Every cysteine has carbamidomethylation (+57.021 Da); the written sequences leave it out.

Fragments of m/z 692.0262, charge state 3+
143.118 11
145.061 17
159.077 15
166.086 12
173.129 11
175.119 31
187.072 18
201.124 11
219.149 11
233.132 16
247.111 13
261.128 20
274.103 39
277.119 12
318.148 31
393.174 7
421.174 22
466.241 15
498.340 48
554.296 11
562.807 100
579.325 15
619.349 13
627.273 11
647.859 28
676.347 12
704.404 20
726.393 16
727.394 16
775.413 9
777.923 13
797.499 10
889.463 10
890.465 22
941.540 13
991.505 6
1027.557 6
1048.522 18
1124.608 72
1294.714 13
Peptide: SGEFVM[Oxidation]IGLPDDNGKPILR
Posterior probability: 99%
Modified residues: oxidation on M6
Precursor error: +0.1 ppm
Organism: Paracoccus denitrificans
Measured neutral mass: 2073.057 Da
Fragment ions: 175.119 is y1 +R, 498.340 is y4 +PIL, 797.499 is y7 +NGK, 1027.557 is y9 +DD, 1124.608 is y10 +P, 562.807 is y10^2+, 619.349 is y11^2+ +L, 1294.714 is y12 +G, 647.859 is y12^2+, 704.404 is y13^2+ +I, 777.923 is y14^2+ +M[Oxidation], 145.061 is b2 +SG, 274.103 is b3 +E, 421.174 is b4 +F, 554.296 is y10-NH3^2+, 393.174 is a4, 159.077 is int GE-CO, 187.072 is int GE, 233.132 is int M[Oxidation]I-CO, 247.111 is int VM[Oxidation], 261.128 is int M[Oxidation]I, 277.119 is int EF, 318.148 is int M[Oxidation]IG, 627.273 is int PDDNGK

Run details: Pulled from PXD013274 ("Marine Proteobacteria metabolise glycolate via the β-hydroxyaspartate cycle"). Biological source: Paracoccus denitrificans PD1222. Sample conditions: strain: PD1222; material: cells; time: mid-exponential phase; extract: SDS lysate, tryptic peptides (SP3). Protease: trypsin. Spectra were acquired on Q Exactive.